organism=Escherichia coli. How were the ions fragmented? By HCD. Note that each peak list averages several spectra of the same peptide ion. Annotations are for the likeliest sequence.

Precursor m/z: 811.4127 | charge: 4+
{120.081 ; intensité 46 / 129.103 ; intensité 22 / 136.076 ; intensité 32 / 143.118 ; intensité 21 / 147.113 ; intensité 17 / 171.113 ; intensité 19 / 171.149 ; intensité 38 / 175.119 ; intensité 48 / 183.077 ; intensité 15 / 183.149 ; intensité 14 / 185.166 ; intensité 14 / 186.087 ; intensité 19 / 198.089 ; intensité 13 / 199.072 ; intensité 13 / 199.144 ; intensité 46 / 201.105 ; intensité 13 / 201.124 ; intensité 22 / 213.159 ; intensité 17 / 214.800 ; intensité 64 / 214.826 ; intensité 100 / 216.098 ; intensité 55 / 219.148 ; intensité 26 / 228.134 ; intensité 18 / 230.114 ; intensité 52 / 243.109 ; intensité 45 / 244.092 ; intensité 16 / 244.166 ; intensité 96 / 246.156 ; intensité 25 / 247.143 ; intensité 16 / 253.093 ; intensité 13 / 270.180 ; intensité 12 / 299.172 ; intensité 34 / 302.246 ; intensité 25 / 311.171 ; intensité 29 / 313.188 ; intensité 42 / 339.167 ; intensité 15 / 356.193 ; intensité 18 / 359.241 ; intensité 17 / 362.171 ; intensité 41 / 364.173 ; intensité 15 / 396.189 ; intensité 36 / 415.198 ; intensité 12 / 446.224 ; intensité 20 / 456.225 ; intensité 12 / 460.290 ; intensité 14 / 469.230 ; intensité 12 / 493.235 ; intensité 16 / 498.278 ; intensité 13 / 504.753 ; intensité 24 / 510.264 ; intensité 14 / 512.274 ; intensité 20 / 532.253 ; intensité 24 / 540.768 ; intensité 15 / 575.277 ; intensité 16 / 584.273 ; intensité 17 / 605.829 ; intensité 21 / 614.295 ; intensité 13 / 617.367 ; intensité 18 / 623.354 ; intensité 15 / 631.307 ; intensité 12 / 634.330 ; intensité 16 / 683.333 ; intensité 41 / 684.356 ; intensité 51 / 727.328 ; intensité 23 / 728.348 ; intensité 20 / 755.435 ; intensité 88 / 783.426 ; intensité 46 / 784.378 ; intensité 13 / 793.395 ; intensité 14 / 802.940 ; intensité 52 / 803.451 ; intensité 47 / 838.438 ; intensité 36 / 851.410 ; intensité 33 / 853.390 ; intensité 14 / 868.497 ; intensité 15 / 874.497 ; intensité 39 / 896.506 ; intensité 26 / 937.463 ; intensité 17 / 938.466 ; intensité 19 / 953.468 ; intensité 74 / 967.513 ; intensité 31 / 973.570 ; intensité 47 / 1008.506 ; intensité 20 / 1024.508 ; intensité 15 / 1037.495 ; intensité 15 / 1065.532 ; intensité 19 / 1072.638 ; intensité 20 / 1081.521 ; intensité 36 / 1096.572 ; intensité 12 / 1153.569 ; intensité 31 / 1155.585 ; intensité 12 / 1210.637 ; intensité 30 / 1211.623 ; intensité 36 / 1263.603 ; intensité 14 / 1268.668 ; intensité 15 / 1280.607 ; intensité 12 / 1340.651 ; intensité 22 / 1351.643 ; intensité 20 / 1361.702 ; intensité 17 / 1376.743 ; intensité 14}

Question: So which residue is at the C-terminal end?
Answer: That is arginine (R).

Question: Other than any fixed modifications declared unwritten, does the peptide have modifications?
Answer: Yes. On the peptide: deamidation on N24.

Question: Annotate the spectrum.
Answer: 175.119 y1, 246.156 y2, 359.241 y3, 460.290 y4, 623.354 y5, 838.438 y7, 953.468 y8, 1081.521 y9, 1280.607 y11, 1351.643 y12, 1153.569 y22²⁺, 199.144 b2, 313.188 b3, 727.328 b7, 937.463 b9, 1008.506 b10, 532.253 y9-H2O²⁺, 1263.603 y11-NH3, 171.149 a2, 230.114 AAS internal, 270.180 AVV internal, 299.172 QAV internal, 311.171 VNP internal, 415.198 SQAQ internal, 136.076 imm Y, 938.466 b9 iso1

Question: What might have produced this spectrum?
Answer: VVNPSDDPIAASQAVVLSQAQAQN(deam)SQYTLAR
Certainty: 0.99

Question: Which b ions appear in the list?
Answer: b2, b3, b7, b9 and b10.

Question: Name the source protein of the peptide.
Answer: Flagellar hook-associated protein 3 (flgL, P29744), residues 36 to 66.

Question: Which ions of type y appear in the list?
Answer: y1, y2, y3, y4, y5, y7, y8, y9, y11, y12 and y22.

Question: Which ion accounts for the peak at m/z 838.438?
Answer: Peak m/z 838.438 -> y7: the last 7 residues (SQYTLAR), charge 1+.